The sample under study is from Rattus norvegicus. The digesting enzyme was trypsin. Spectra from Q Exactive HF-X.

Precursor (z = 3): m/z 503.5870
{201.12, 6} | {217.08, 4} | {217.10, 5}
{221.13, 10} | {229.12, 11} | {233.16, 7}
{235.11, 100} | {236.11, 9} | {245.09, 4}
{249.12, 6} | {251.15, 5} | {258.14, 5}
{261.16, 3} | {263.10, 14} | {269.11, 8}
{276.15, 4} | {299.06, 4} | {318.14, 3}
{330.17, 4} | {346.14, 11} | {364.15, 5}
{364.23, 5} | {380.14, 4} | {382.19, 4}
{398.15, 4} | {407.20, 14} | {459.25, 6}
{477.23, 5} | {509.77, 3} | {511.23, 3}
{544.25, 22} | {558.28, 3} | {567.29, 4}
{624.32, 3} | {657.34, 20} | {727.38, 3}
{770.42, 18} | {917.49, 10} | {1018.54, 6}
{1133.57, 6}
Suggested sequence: DFIDTFLLHMEK
Match probability: 99%
Also possible: none found
Modifications: none; Formula: C70H105N15O20S; Theoretical neutral mass: 1507.7381 Da; Precursor mass error: +0.7 ppm; Intensity explained: 79%; Bonds covered: 9 of 11; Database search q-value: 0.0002
Peak labels: 217.08 is internal DT, 229.12 is internal ID, 235.11 is a_2, 245.09 is b_2-H2O, 251.15 is internal LH, 258.14 is y_2-H2O, 261.16 is internal FI, 263.10 is b_2, 276.15 is y_2, 346.14 is internal DTF-H2O, 364.15 is internal DTF, 380.14 is internal HME-H2O, 382.19 is internal LHM, 398.15 is internal HME, 407.20 is y_3, 459.25 is y_7^2+, 509.77 is y_8^2+, 511.23 is internal LHME, 544.25 is y_4, 558.28 is y_9-H2O^2+, 567.29 is y_9^2+, 657.34 is y_5, 770.42 is y_6, 917.49 is y_7, 1018.54 is y_8, 1133.57 is y_9